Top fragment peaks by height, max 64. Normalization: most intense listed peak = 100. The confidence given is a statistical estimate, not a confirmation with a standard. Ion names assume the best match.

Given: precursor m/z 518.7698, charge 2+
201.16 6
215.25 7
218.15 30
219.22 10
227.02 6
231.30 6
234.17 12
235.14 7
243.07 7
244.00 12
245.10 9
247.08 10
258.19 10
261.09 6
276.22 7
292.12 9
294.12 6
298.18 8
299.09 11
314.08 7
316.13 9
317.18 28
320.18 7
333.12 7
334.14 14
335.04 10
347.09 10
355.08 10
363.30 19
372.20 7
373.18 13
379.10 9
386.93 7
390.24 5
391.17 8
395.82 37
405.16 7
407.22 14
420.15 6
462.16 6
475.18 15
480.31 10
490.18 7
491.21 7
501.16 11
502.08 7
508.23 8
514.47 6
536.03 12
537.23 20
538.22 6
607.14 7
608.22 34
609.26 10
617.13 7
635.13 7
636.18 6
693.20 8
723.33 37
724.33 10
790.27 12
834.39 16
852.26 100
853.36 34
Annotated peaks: y2 +AK = 218.15, y3 +V = 317.18, y4 +Y = 480.31, y5 +G = 537.23, y6 +A = 608.22, y7 +D = 723.33, y8 +E = 852.26, b3 +AIE = 314.08, y2-NH3 = 201.16, y3-H2O = 299.09, y4-H2O = 462.16, y8-H2O = 834.39, y5 M+1 = 538.22, y6 M+1 = 609.26, y7 M+1 = 724.33, y8 M+1 = 853.36
Peptide call: AIEDAGYVAK
Match probability: 99%
Next best: none found
Mods: none
Chemical formula: C46H73N11O16
Error: +1.3 ppm
Backbone bonds with an ion: 7 of 9
Neutral mass: 1035.525 Da

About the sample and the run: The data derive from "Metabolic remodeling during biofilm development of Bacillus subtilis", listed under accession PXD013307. Sample organism: Bacillus subtilis subsp. subtilis NCIB 3610 = ATCC 6051 = DSM 10. Recorded for this sample: strain: NCIB 3610; material: pellicle biofilm cells; time: 28 h. The digesting enzyme was trypsin. The experiment used HCD for fragmentation. Fragments were measured at unit resolution, so match them within 0.5 m/z.